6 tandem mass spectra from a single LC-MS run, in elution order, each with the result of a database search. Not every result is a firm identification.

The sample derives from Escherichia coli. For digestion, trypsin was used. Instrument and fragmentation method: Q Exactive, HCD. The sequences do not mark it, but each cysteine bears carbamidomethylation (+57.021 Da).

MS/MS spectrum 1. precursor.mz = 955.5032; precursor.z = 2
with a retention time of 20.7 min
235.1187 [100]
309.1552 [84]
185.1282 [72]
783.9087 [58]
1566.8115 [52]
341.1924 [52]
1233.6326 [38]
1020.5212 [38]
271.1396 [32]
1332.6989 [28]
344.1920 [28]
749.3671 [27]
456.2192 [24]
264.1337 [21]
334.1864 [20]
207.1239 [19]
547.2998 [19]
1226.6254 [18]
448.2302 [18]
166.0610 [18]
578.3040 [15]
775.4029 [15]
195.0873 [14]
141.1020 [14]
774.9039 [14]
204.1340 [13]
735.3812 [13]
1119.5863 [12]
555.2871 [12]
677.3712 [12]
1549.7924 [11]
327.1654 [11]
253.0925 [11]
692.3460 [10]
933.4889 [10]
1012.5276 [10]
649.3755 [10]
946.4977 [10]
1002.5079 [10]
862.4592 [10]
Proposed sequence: unknown
Precursor neutral mass: 1908.992 Da

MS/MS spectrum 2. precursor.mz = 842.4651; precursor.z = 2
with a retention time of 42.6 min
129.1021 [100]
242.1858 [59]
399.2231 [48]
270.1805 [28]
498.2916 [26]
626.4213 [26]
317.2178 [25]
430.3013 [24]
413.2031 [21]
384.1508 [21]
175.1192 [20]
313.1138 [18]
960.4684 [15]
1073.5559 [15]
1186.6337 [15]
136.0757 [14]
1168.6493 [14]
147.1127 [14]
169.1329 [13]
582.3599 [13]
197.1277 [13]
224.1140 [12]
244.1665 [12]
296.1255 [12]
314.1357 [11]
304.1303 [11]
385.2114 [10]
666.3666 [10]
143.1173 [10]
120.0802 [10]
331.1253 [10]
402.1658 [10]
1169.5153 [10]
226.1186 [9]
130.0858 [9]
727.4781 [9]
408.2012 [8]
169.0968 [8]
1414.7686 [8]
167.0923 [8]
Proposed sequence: no reliable match
Precursor neutral mass: 1682.916 Da

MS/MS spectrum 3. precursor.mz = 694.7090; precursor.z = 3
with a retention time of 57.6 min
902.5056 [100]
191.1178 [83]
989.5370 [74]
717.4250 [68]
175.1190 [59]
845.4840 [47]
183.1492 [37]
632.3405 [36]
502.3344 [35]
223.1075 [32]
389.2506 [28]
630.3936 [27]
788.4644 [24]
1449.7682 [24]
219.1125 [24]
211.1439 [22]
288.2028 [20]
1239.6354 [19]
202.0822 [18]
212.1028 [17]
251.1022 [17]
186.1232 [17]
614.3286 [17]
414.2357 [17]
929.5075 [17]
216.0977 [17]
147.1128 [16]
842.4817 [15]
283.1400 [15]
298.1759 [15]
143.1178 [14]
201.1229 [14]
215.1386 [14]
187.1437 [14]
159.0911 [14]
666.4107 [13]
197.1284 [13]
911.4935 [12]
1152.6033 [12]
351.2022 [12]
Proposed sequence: unknown
Precursor neutral mass: 2081.105 Da

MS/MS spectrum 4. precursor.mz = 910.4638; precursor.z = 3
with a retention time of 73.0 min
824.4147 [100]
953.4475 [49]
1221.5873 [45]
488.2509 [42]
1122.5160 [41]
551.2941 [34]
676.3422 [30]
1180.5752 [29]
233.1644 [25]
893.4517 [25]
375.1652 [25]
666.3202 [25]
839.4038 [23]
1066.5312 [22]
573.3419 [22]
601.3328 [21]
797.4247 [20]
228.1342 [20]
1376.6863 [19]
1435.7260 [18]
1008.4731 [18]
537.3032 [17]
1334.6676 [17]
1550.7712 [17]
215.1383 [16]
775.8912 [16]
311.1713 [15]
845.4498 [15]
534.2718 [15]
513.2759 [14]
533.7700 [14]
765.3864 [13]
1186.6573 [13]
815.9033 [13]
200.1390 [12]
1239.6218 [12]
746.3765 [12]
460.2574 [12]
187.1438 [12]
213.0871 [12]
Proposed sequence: not identified
Precursor neutral mass: 2728.370 Da

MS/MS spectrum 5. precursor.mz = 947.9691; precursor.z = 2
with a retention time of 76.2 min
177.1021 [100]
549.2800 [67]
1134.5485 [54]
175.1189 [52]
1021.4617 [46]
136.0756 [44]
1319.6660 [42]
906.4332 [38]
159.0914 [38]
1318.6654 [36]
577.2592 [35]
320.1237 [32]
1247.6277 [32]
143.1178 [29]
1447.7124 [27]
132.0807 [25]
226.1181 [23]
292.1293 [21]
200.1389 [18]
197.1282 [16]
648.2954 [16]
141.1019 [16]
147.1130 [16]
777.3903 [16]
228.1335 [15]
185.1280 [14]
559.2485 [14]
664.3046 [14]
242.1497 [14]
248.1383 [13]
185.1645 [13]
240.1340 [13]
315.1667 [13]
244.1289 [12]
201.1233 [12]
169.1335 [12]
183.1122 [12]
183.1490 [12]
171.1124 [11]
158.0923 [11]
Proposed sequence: no confident match
Precursor neutral mass: 1893.924 Da

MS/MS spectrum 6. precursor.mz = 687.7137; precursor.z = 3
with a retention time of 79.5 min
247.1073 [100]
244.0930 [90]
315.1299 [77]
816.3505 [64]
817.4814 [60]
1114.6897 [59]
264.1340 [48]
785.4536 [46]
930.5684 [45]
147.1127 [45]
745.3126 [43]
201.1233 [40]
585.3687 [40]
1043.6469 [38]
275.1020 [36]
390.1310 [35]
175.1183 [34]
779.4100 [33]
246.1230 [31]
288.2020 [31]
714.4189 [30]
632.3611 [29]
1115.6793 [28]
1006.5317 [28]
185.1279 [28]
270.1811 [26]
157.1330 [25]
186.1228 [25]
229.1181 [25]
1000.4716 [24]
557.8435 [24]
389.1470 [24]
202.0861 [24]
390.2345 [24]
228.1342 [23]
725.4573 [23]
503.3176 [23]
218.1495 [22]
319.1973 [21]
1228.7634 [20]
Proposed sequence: none found
Precursor neutral mass: 2060.119 Da